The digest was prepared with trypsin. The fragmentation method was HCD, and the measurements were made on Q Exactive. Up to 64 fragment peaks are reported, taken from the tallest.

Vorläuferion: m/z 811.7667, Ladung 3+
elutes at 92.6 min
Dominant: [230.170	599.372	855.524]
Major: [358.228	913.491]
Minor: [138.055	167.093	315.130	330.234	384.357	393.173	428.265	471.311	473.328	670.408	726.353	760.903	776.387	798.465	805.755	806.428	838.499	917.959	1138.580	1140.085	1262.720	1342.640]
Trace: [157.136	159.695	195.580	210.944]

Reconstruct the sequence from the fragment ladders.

The 3+ precursor at m/z 811.7667 corresponds to a neutral mass of 2432.278 Da.

y ions read from the C-terminal end; the starting point is water plus a proton (19.018):
y2 473.328: +454.310 = possibly K(+229.16) + P
y(n) 855.524: +382.196 = an unassigned stretch
y(n) 1262.720: +407.196 = an unassigned stretch
Subtracting the last y ion from MH+: 1170.57 = an unassigned stretch

Take a proton (1.007) as the start and read the b series from the N-terminus:
b1 358.228: +357.221 = Q with the terminal +229.16
b2 471.311: +113.083 = L/I
b3 599.372: +128.061 = Q
b4 670.408: +71.036 = A
b5 798.465: +128.057 = Q
b6 913.491: +115.026 = D
b(n) 1342.640: +429.149 = an unassigned stretch

b 913.491 plus y 1262.720 differs from the neutral mass plus two protons by 258.08 = perhaps E + E
b 1342.640 plus y 1262.720 differs from the neutral mass plus two protons by 171.07 = possibly G + N
b 1342.640 plus y 855.524 differs from the neutral mass plus two protons by 236.13 = possibly H + V

Together the steps give [TMT6plex]-QLQAQD[258.08][171.07][236.13][382.196][454.310], with each open stretch written as its mass. L stands for leucine or isoleucine, which have the same mass.

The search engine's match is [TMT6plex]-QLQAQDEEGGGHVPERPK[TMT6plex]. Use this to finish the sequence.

The gap of 258.08 is EE, calculated 258.085.
The gap of 171.07 is GGG, calculated 171.064.
The gap of 236.13 is HV, calculated 236.127.
The gap of 382.196 is PER, calculated 382.196.
The gap of 454.310 is PK[TMT6plex], calculated 454.311.
The peptide's calculated mass is 2432.281 Da.

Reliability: confident
Explained peaks: 230.170: whole tag, 315.130: AQD internal, 330.234: a1, 358.228: b1, 428.265: y5(2+), 471.311: b2, 473.328: y2, 599.372: b3, 670.408: b4, 760.903: y12(2+), 798.465: b5, 838.499: y5-17, 855.524: y5, 913.491: b6, 917.959: y15(2+), 1262.720: y10, 1342.640: b11